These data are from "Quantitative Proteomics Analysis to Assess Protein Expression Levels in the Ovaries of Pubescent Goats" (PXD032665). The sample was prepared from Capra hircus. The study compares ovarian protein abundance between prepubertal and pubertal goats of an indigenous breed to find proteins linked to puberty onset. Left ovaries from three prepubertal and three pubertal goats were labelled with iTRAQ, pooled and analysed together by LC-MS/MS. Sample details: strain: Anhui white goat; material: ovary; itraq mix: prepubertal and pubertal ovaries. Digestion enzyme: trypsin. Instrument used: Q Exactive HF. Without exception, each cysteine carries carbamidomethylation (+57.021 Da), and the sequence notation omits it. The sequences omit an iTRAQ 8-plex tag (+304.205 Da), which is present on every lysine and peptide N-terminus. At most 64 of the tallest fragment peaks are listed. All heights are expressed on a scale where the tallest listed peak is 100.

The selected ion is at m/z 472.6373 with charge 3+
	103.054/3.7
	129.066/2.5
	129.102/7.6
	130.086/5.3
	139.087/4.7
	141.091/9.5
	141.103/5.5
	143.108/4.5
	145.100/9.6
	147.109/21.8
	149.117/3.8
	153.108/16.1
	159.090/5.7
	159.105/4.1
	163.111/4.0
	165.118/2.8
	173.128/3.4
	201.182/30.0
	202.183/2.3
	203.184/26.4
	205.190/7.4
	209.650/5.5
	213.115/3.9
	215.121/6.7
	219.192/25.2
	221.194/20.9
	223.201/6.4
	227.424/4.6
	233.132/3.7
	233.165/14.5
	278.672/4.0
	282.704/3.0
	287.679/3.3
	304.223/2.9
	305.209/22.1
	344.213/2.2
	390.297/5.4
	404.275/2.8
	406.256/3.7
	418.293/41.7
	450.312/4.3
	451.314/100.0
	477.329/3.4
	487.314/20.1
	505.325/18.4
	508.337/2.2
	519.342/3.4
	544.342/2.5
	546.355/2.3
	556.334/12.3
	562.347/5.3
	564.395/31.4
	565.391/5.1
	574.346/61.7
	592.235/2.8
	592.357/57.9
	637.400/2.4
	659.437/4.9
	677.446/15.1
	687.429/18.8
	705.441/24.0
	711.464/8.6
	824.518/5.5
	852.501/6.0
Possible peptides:
  LSSLFIK (confidence 0.80)
  LSSLFLK (confidence 0.20)
Precursor neutral mass: 1414.890 Da
Peak labels, taking the likeliest candidate:
282.70 y2^2
305.21 cleaved tag
390.30 a1
418.29 b1
451.31 y1
477.33 a2
487.31 b2-H2O
505.33 b2
564.40 y2
574.35 b3-H2O
592.36 b3
677.45 a4
687.43 b4-H2O
705.44 b4
711.46 y3
852.50 b5